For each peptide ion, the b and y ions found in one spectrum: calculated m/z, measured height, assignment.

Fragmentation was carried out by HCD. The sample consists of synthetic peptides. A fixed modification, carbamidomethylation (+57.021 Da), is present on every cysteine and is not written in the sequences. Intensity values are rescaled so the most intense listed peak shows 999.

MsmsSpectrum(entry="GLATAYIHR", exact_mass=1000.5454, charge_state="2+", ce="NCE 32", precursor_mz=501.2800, peaks=[(171.1128, 719, "b2+"), (175.1190, 280, "y1+"), (242.1499, 260, "b3+"), (294.6663, 70, "y4++"), (312.1779, 240, "y2+"), (330.1848, 120, "y5++"), (343.1976, 90, "b4+"), (380.7086, 200, "y6++"), (414.2347, 30, "b5+"), (416.2272, 190, "y7++"), (425.2619, 330, "y3+"), (472.7693, 20, "y8++"), (577.2980, 10, "b6+"), (588.3253, 859, "y4+"), (659.3624, 919, "y5+"), (760.4100, 929, "y6+"), (827.4410, 10, "b8+"), (831.4471, 999, "y7+")])

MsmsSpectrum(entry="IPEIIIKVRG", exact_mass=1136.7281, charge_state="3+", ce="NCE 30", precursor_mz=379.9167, peaks=[(211.1441, 20, "b2+"), (230.1555, 30, "y4++"), (232.1404, 60, "y2+"), (286.6976, 50, "y5++"), (331.2088, 320, "y3+"), (340.1867, 739, "b3+"), (343.2396, 110, "y6++"), (399.7816, 350, "y7++"), (453.2708, 290, "b4+"), (459.3038, 639, "y4+"), (464.3029, 240, "y8++"), (512.8293, 999, "y9++"), (566.3548, 40, "b5+"), (572.3879, 879, "y5+"), (685.4719, 899, "y6+"), (798.5560, 779, "y7+"), (927.5986, 370, "y8+")])

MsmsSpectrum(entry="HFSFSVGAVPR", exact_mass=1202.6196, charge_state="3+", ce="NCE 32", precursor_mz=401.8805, peaks=[(175.1190, 140, "y1+"), (186.1237, 20, "y3++"), (272.1717, 380, "y2+"), (285.1346, 390, "b2+"), (371.2401, 180, "y3+"), (372.1666, 120, "b3+"), (442.2773, 140, "y4+"), (499.2987, 999, "y5+"), (519.2350, 80, "b4+"), (598.3671, 70, "y6+"), (606.2671, 140, "b5+"), (685.3992, 10, "y7+"), (762.3569, 10, "b7+")])

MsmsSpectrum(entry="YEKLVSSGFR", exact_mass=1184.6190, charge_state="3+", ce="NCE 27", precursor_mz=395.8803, peaks=[(175.1190, 120, "y1+"), (233.6241, 60, "y4++"), (277.1401, 40, "y5++"), (293.1132, 110, "b2+"), (322.1874, 120, "y2+"), (360.7000, 20, "b6++"), (379.2088, 549, "y3+"), (421.2082, 80, "b3+"), (447.2638, 140, "y8++"), (466.2408, 719, "y4+"), (511.7851, 80, "y9++"), (534.2922, 280, "b4+"), (553.2729, 999, "y5+"), (633.3607, 60, "b5+"), (652.3413, 200, "y6+"), (720.3926, 20, "b6+"), (765.4254, 170, "y7+")])

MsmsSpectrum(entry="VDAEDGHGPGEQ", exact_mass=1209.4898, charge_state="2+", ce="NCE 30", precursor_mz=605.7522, peaks=[(147.0764, 440, "y1+"), (215.1026, 999, "b2+"), (286.1397, 290, "b3+"), (415.1823, 70, "b4+"), (430.1932, 110, "y4+"), (487.2147, 210, "y5+"), (498.7045, 70, "y10++"), (532.7176, 70, "b11++"), (624.2736, 100, "y6+"), (681.2951, 240, "y7+"), (781.3111, 90, "b8+"), (796.3220, 480, "y8+"), (925.3646, 330, "y9+"), (935.3854, 60, "b10+"), (996.4017, 639, "y10+"), (1064.4280, 280, "b11+"), (1111.4287, 420, "y11+")])

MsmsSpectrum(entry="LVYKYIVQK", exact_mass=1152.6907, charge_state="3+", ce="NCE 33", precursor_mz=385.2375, peaks=[(147.1128, 391, "y1+"), (213.1598, 217, "b2+"), (275.1714, 449, "y2+"), (374.2398, 724, "y3+"), (376.2231, 188, "b3+"), (389.7447, 203, "y6++"), (471.2764, 130, "y7++"), (487.3239, 348, "y4+"), (504.3181, 232, "b4+"), (650.3872, 999, "y5+"), (667.3813, 188, "b5+"), (778.4822, 478, "y6+"), (780.4655, 43, "b6+"), (941.5455, 130, "y7+")])

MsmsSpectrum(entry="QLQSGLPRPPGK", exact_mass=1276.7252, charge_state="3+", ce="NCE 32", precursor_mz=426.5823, peaks=[(147.1128, 80, "y1+"), (204.1343, 30, "y2+"), (242.1499, 60, "b2+"), (301.1870, 30, "y3+"), (326.2005, 480, "y6++"), (382.7425, 40, "y7++"), (398.2398, 170, "y4+"), (411.2532, 30, "y8++"), (454.7693, 60, "y9++"), (554.3409, 60, "y5+"), (566.3171, 50, "b11++"), (651.3937, 999, "y6+"), (764.4777, 20, "y7+"), (821.4992, 70, "y8+"), (908.5312, 70, "y9+")])

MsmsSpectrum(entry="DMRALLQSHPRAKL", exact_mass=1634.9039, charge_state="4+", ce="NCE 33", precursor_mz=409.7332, peaks=[(132.1019, 240, "y1+"), (202.0916, 60, "b3++"), (237.6101, 40, "b4++"), (247.0747, 20, "b2+"), (260.1969, 50, "y2+"), (292.6976, 70, "y5++"), (294.1521, 40, "b5++"), (331.2340, 20, "y3+"), (350.5453, 20, "y9+++"), (361.2270, 230, "y6++"), (403.1758, 290, "b3+"), (404.7430, 290, "y7++"), (463.9528, 120, "y12+++"), (468.7723, 270, "y8++"), (474.2129, 529, "b4+"), (487.3351, 50, "y4+"), (507.6329, 70, "y13+++"), (525.3143, 240, "y9++"), (575.2953, 10, "b10++"), (581.8564, 10, "y10++"), (584.3879, 999, "y5+"), (587.2970, 739, "b5+"), (700.3810, 100, "b6+"), (721.4468, 120, "y6+"), (808.4788, 140, "y7+"), (936.5374, 10, "y8+")])

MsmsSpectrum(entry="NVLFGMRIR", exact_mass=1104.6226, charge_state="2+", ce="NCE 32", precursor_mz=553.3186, peaks=[(175.1190, 529, "y1+"), (214.1186, 999, "b2+"), (288.2030, 140, "y2+"), (327.2027, 330, "b3+"), (390.2209, 90, "y6++"), (446.7629, 440, "y7++"), (496.2971, 220, "y8++"), (632.3661, 300, "y5+"), (779.4345, 500, "y6+"), (818.4341, 210, "b7+"), (892.5186, 460, "y7+"), (931.5182, 170, "b8+")])

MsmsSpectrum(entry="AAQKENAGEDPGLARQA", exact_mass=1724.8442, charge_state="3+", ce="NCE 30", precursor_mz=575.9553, peaks=[(143.0815, 100, "b2+"), (218.1135, 10, "y2+"), (271.1401, 50, "b3+"), (356.7086, 999, "y7++"), (374.2146, 70, "y3+"), (385.6932, 20, "b8++"), (399.2350, 10, "b4+"), (414.2221, 70, "y8++"), (445.2518, 320, "y4+"), (450.2145, 10, "b9++"), (507.7280, 40, "b10++"), (528.2776, 40, "b5+"), (558.3358, 120, "y5+"), (584.7651, 20, "b12++"), (615.3573, 450, "y6+"), (642.3206, 80, "b6+"), (712.4100, 889, "y7+"), (728.3630, 40, "y14++"), (770.3792, 70, "b8+"), (792.3923, 20, "y15++"), (827.4370, 90, "y8+"), (899.4218, 80, "b9+"), (1013.5010, 20, "y10+"), (1014.4487, 250, "b10+")])

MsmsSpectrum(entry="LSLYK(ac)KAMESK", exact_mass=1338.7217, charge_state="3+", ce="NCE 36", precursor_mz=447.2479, peaks=[(147.1128, 420, "y1+"), (201.1234, 539, "b2+"), (234.1448, 999, "y2+"), (363.1874, 190, "y3+"), (432.2364, 370, "y7++"), (494.2279, 340, "y4+"), (513.7681, 549, "y8++"), (565.2650, 739, "y5+"), (570.3101, 150, "y9++"), (613.8261, 120, "y10++"), (693.3600, 959, "y6+"), (863.4655, 639, "y7+"), (1026.5288, 420, "y8+")])